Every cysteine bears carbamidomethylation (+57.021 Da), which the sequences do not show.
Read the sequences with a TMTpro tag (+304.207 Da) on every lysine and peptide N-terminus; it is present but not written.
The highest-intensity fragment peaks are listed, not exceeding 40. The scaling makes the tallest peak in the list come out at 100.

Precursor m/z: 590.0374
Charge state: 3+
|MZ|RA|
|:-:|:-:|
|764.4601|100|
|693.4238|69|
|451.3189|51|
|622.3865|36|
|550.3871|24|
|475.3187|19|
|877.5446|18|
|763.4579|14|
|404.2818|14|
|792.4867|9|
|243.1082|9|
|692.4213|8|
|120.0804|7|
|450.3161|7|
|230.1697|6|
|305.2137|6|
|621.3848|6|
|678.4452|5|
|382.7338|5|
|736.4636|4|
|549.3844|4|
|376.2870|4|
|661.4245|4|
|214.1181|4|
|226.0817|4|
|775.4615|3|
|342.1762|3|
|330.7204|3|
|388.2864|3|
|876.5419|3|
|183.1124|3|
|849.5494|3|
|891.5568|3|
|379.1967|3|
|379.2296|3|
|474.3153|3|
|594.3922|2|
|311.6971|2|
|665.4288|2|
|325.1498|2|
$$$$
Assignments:
b5: 764.4601
b4: 693.4238
y1: 451.3189
b3: 622.3865
y2: 550.3871
b2: 475.3187
b6: 877.5446
b1: 404.2818
y4: 792.4867
internal NQ: 243.1082
imm(F): 120.0804
tag ion: 305.2137
y3: 678.4452
a5: 736.4636
a1: 376.2870
y3-NH3: 661.4245
internal VN: 214.1181
y4-NH3: 775.4615
internal VNQ: 342.1762
a6: 849.5494
y5: 891.5568
a3: 594.3922
a4: 665.4288
Shortlist:
1. VAFAAIVNQVK (0.99)
Modifications: only the fixed ones; Error: -0.0 ppm; Matched intensity: 84%; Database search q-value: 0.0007; Observed mass: 1767.090 Da; Residues the ladder does not order: none

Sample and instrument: The proteins were cleaved with trypsin. Note that the instrument was Orbitrap Exploris 480. Processing: isotope clusters collapsed and converted to charge 1; other peaks left as measured.